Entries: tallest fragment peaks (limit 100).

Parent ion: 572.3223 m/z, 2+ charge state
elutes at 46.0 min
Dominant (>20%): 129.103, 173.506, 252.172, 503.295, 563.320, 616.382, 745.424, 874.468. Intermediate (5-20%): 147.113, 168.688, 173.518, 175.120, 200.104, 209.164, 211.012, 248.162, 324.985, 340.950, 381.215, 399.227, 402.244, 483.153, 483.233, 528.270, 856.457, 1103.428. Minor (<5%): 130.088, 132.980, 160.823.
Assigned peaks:
* 175.120 = y1
* 402.244 = y3
* 503.295 = y4
* 616.382 = y5
* 745.424 = y6
* 874.468 = y7
* 399.227 = b3
* 528.270 = b4
* 252.172 = b2-H2O
* 381.215 = b3-H2O
* 563.320 = precursor-H2O^2
Possible peptides:
1. [Formyl]-LKEEITNLR | 85%
Monoisotopic mass: 1142.6295 Da; Matched intensity: 52%; Backbone bonds with an ion: 6 of 8; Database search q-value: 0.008; From protein: Uncharacterized protein (MEDL_48358, A0A8S3TQ41); Protein positions: 414-422; Species: Mytilus edulis; Order not fixed by the main ion series: L1-K2, N7-L8

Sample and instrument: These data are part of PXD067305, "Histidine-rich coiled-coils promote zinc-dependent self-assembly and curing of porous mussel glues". Sample origin: Mytilus edulis. Digest: trypsin. Run on Orbitrap Fusion.